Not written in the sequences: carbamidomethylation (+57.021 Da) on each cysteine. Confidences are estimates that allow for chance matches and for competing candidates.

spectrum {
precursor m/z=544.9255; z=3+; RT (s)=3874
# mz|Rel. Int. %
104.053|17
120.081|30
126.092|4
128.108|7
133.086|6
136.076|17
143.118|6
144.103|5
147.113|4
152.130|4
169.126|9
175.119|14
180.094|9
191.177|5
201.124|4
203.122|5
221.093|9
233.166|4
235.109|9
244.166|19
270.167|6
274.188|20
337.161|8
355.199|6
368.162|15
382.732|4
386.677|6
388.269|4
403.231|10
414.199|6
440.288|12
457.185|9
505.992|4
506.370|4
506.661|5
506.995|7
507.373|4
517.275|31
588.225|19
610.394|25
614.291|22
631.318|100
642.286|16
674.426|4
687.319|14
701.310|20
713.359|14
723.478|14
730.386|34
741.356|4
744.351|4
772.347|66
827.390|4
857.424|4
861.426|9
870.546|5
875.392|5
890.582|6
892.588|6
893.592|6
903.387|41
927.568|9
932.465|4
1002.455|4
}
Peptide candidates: none found

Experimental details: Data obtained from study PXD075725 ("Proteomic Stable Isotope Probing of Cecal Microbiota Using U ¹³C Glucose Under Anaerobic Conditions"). Proteomic stable isotope probing was used to identify active members of mouse cecal microbiota that assimilate carbon from glucose. Cecal microbiota were incubated anaerobically in deoxygenated M9 medium with 100% U-13C glucose, and proteins were analysed by metaproteomics to measure 13C incorporation. Recorded for this sample: organism: mouse cecal microbiota; treatment: 100% U-13C glucose labelling; medium: deoxygenated M9 medium with 0.3 g/L sodium thioglycolate; setting: anaerobic incubation. Digestion enzyme: trypsin. Acquisition details: instrument Orbitrap Fusion Lumos, fragmentation HCD.